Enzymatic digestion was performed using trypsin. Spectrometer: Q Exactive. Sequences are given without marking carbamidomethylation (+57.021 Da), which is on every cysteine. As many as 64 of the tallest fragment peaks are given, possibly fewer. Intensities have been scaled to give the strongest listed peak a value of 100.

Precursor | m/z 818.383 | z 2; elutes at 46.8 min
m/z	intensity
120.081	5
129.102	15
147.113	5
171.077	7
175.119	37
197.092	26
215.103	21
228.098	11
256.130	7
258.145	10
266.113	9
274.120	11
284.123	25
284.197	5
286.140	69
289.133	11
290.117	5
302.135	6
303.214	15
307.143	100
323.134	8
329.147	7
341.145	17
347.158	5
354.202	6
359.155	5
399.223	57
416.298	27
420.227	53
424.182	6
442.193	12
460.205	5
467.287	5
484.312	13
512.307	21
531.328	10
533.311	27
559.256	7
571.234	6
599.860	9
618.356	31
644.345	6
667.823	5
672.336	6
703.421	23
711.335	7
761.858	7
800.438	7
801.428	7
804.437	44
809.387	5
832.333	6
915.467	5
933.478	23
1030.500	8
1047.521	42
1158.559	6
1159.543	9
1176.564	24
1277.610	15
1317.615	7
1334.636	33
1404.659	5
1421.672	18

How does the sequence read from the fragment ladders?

Given a precursor m/z of 818.383 and a charge of 2+, the neutral mass equals 1634.751 Da.

Starting from water plus a proton (19.018), the y series reads from the C-terminus:
y1 175.119: +156.101 = R
y2 303.214: +128.095 = K
y3 416.298: +113.084 = L/I
y4 531.328: +115.030 = D
y5 618.356: +87.028 = S
y6 804.437: +186.081 = W
y7 933.478: +129.041 = E
y8 1047.521: +114.043 = N
y9 1176.564: +129.043 = E
y10 1277.610: +101.046 = T
y11 1334.636: +57.026 = G
y12 1421.672: +87.036 = S
From: last y ion; to: whole peptide (MH+); difference: 214.09 = a gap, perhaps D + V

b ions read from the N-terminal end; the starting point is a proton (1.007):
b2 215.103: +214.096 = a gap, perhaps D + V
b3 302.135: +87.032 = S
b4 359.155: +57.020 = G
b5 460.205: +101.050 = T
b? 832.333: +372.128 = residues left unassigned

Sequence with mass gaps: [214.096]SGTENEWSDLKR. Read L as L or I.

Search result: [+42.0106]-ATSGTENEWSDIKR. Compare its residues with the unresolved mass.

214.096: [+42.0106]-AT, 214.095 by calculation
The whole peptide comes to 1634.754 Da, against 1634.751 measured.

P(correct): 0.99
Interpreted peaks: 175.119 is y1 | 303.214 is y2 | 416.298 is y3 | 531.328 is y4 | 618.356 is y5 | 804.437 is y6 | 933.478 is y7 | 1047.521 is y8 | 1176.564 is y9 | 1277.610 is y10 | 1334.636 is y11 | 667.823 is y11++ | 1421.672 is y12 | 711.335 is y12++ | 761.858 is y13++ | 215.103 is b2 | 302.135 is b3 | 359.155 is b4 | 460.205 is b5 | 832.333 is b8 | 915.467 is y7-H2O | 1030.500 is y8-NH3 | 1158.559 is y9-H2O | 1159.543 is y9-NH3 | 1317.615 is y11-NH3 | 197.092 is b2-H2O | 284.123 is b3-H2O | 341.145 is b4-H2O | 442.193 is b5-H2O | 571.234 is b6-H2O | 809.387 is p-H2O++ | 274.120 is int(WS) | 347.158 is int(TSGT)